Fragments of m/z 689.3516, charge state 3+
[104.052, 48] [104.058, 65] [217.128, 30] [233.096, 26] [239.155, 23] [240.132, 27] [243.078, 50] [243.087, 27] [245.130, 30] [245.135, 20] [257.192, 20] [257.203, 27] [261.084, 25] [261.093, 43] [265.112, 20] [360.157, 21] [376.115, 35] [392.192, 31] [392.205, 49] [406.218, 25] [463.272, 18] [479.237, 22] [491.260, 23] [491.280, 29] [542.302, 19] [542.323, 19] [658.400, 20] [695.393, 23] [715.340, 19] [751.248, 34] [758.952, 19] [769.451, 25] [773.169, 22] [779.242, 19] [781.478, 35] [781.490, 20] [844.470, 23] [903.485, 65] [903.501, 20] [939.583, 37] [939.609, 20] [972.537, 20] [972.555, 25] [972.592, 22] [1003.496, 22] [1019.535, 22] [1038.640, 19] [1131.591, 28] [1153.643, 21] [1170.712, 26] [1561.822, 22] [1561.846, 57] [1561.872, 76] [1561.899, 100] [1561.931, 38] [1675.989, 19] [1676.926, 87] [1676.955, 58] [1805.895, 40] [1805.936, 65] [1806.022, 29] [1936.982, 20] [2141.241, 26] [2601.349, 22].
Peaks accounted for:
y6+ 658.400
y8+ +GE 844.470
y9+ +K 972.555
y11+ +VV 1170.712
y14+ +PFF 1561.872
y14++ 781.478
y15+ +D 1676.926
y16+ +E 1805.936
y16++ 903.485
y17+ +M 1936.982
b2+ +[Acetyl]-SM 261.093
y5-NH3+ 542.302
y7-H2O+ 769.451
y11-NH3+ 1153.643
b2-H2O+ 243.078
a2+ 233.096
int. DPF 360.157
int. MED 376.115
int. PFF 392.205
Imm-M 104.052
First choice: [Acetyl]-SMEDPFFVVKGEVQKAVN, probability 0.90
Molecular formula: C93H144N22O29S
Calculated mass: 2065.0190 Da
Error: +6.7 ppm
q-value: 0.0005
From protein: Syntaxin-6 (STX6, O43752)
Protein's organism: Homo sapiens
Precursor neutral mass: 2065.033 Da

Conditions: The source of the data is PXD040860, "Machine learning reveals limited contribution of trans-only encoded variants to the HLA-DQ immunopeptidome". Source organism: Homo sapiens. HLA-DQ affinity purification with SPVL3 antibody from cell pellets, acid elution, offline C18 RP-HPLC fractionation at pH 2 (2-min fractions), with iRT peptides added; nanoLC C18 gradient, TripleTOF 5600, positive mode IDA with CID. Sample conditions: run type: fraction series; strain: IHW09090; material: HLA-homozygous B lymphoblastoid cells; medium: RPMI with 15% fetal bovine serum and sodium pyruvate; extract: HLA-DQ-bound peptides (SPVL3 antibody affinity eluate); fraction: RP-HPLC fraction 25. Take into account that no protease digestion was applied to these peptides. The mass spectrometer was TripleTOF 5600.